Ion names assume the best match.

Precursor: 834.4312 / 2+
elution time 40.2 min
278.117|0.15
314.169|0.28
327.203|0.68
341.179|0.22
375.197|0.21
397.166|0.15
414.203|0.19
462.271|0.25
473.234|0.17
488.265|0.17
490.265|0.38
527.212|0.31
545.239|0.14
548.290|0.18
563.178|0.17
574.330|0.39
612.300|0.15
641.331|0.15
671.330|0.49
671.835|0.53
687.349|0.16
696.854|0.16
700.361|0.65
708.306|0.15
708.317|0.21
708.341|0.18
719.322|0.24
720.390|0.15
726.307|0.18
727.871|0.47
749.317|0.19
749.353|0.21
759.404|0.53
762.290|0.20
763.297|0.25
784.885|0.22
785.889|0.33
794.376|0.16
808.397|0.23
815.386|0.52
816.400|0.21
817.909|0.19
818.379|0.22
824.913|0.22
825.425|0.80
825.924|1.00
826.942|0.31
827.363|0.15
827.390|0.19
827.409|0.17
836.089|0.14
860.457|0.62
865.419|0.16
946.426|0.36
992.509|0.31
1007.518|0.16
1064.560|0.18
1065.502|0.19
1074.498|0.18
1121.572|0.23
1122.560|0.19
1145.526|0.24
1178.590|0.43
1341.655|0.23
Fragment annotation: 327.20 (b3) | 462.27 (a4) | 473.23 (b4-NH3) | 490.27 (b4) | 574.33 (y5) | 671.33 (y13²⁺) | 671.84 (y13²⁺ iso1) | 727.87 (y14²⁺) | 759.40 (y7) | 784.89 (y15²⁺) | 808.40 (b8) | 825.43 (parent-H2O²⁺) | 825.92 (parent-H2O²⁺ iso1) | 860.46 (y8) | 1007.52 (y9) | 1121.57 (y11) | 1178.59 (y12) | 1341.66 (y13)
Putative peptide: VNLYGGGFTGQSQALR [99%]
Molecular formula: C73H114N22O23
Monoisotopic mass: 1666.8427 Da
Mass error: +3.1 ppm
Intensity explained: 44%
Neutral mass: 1666.848 Da

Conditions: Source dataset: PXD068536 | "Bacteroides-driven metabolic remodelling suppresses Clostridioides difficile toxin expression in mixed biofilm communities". The sample was obtained from Phocaeicola dorei CL02T00C15. Conditions of this sample: strain: CL02T00C15; medium: SAB+ broth. The proteins underwent trypsin digestion. The spectra were recorded on timsTOF Pro.